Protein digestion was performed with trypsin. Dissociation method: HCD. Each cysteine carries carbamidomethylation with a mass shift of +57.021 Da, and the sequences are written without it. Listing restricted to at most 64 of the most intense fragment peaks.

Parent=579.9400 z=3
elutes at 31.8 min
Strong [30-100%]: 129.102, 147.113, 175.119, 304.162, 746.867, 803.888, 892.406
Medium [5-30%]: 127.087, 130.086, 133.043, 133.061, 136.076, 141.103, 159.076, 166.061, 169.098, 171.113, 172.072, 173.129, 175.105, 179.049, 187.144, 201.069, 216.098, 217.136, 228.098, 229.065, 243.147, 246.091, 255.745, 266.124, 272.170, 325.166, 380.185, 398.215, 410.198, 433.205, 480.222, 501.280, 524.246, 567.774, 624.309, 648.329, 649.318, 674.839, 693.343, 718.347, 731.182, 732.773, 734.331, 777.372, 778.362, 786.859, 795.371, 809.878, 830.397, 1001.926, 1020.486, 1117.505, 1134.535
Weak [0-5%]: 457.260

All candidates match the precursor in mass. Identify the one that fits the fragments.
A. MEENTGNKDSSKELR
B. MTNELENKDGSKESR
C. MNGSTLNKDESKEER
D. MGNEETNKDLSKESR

Which one? C, MNGSTLNKDESKEER.

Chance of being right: 99%
Peaks accounted for: 172.07 internal-NG | 175.12 y1 | 229.07 b2-NH3 | 243.15 internal-NK | 246.09 b2 | 304.16 y2 | 380.19 y6-H2O++ | 433.21 y3 | 567.77 y9++ | 624.31 y10++ | 648.33 y5 | 674.84 y11++ | 718.35 y12++ | 746.87 y13++ | 777.37 y6 | 795.37 y14-NH3++ | 803.89 y14++ | 892.41 y7 | 1020.49 y8 | 1117.51 y9-NH3 | 1134.54 y9